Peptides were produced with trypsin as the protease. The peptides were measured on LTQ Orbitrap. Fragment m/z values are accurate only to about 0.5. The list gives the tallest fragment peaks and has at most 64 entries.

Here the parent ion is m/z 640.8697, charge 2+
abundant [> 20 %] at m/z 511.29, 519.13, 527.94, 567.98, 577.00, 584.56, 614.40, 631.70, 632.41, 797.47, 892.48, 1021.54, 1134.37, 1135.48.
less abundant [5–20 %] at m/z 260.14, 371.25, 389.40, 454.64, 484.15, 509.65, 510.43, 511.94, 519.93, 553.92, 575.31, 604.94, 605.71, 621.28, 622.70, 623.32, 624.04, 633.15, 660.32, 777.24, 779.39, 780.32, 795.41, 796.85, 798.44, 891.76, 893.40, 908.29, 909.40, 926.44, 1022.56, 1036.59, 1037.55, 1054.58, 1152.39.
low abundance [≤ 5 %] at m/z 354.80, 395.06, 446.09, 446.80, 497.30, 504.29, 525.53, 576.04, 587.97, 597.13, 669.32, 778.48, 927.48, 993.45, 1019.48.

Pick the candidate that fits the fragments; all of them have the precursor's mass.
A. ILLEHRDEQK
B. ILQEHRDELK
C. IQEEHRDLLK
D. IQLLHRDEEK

Answer: B (ILQEHRDELK).

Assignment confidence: 0.99
Explained peaks:
* 260.14 = y2
* 371.25 = y3-H2O
* 484.15 = b4
* 504.29 = y4
* 511.29 = b8++
* 527.94 = y8++
* 567.98 = b9++
* 584.56 = y9++
* 621.28 = b5
* 631.70 = prec-H2O++
* 660.32 = y5
* 779.39 = y6-H2O
* 797.47 = y6
* 798.44 = y6 M+1
* 892.48 = b7
* 893.40 = b7 M+1
* 926.44 = y7
* 927.48 = y7 M+1
* 1021.54 = b8
* 1022.56 = b8 M+1
* 1036.59 = y8-H2O
* 1037.55 = y8-NH3
* 1054.58 = y8